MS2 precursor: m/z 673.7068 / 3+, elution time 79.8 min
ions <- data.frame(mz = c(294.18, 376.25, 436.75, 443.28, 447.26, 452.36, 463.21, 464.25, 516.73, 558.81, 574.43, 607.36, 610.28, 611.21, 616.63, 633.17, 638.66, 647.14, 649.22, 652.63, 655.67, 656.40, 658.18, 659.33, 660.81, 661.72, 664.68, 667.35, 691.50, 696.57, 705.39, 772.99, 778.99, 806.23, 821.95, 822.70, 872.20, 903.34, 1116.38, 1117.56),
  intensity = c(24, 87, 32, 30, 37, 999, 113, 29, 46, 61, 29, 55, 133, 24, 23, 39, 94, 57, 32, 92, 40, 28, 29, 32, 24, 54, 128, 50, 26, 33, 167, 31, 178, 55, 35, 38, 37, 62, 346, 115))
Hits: {"(+229.16)-ISVEDVDEPPVFSK(+229.16)": "99%"}
Modifications: a TMT 6/10/11-plex tag on the N-terminus and a TMT 6/10/11-plex tag on K14; Monoisotopic mass: 2018.0978 Da; Precursor mass error: +0.4 ppm; Intensity explained: 73%; Bond coverage: 9 of 13; Residues the ladder does not order: I1-E4, D5-V6
Assigned peaks: 376.25 -> y1 | 452.36 -> y6++ | 463.21 -> y2 | 464.25 -> y2 iso1 | 516.73 -> y7++ | 558.81 -> b8++ | 574.43 -> y8++ | 607.36 -> b9++ | 610.28 -> y3 | 611.21 -> y3 iso1 | 655.67 -> b10++ | 658.18 -> b4 | 705.39 -> b11++ | 778.99 -> b12++ | 806.23 -> y5 | 872.20 -> b6 | 903.34 -> y6 | 1116.38 -> b8 | 1117.56 -> b8 iso1

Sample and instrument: Material from Mus musculus was analysed. The digesting enzyme was trypsin. Precursors were fragmented using CID. Fragment tolerance: 0.5 m/z.